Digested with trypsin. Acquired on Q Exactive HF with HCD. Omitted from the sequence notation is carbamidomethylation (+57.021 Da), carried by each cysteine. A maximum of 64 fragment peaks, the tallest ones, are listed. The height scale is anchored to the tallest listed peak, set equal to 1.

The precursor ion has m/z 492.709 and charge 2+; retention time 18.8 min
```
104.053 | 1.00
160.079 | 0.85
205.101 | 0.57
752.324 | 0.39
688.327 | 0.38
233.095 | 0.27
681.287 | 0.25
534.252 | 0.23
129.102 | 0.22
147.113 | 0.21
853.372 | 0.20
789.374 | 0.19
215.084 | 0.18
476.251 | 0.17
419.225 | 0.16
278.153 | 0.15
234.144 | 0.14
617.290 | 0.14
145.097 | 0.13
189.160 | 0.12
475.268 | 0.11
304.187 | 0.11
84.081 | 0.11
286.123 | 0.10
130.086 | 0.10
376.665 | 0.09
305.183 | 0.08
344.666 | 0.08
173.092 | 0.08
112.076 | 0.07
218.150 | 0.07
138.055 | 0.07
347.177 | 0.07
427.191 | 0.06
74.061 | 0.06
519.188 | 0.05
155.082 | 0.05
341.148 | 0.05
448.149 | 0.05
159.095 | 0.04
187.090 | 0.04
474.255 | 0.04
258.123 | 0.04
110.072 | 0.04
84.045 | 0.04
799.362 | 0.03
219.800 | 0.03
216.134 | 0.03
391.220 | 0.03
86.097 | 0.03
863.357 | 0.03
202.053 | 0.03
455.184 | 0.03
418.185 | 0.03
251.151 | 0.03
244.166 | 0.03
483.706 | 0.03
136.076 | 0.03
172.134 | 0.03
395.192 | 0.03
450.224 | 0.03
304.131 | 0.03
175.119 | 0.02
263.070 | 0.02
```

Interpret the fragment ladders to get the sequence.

Converting the precursor at m/z 492.709 (2+) to neutral mass gives 983.403 Da.

y series, read from the C-terminus, starting from water plus a proton (19.018):
y1 147.113: +128.095 = K
y2 234.144: +87.031 = S
y3 305.183: +71.039 = A
y4 419.225: +114.042 = N
y5 534.252: +115.027 = D
y6 681.287: +147.035 = M(+15.99)
y7 752.324: +71.037 = A
y8 853.372: +101.048 = T
MH+ exceeds the last y ion by 131.04, corresponding to M

The b-ion series, read from the N-terminus, with a start of 1.007 (one proton):
b2 233.095: +232.088 = a mass that would fit M + T
b3 304.131: +71.036 = A

Matched to MTAM[+15.9949]DNASK, 983.405 Da calc.

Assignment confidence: very strong
Peak identities: 147.113 [y1+] | 234.144 [y2+] | 305.183 [y3+] | 419.225 [y4+] | 534.252 [y5+] | 681.287 [y6+] | 341.148 [y6++] | 752.324 [y7+] | 376.665 [y7++] | 853.372 [y8+] | 427.191 [y8++] | 233.095 [b2+] | 304.131 [b3+] | 129.102 [y1-H2O+] | 130.086 [y1-NH3+] | 216.134 [y2-H2O+] | 617.290 [y6-CH4SO+] | 688.327 [y7-CH4SO+] | 344.666 [y7-CH4SO++] | 789.374 [y8-CH4SO+] | 395.192 [y8-CH4SO++] | 418.185 [y8-H2O++] | 215.084 [b2-H2O+] | 286.123 [b3-H2O+] | 205.101 [a2+] | 483.706 [precursor-H2O++] | 145.097 [int(TA-CO)] | 155.082 [int(TA-H2O)] | 173.092 [int(TA)] | 263.070 [int(M[+15.9949]D)] | 448.149 [int(AM[+15.9949]DN)] | 74.061 [T immonium] | 84.081 [K-NH3 immonium] | 104.053 [M immonium]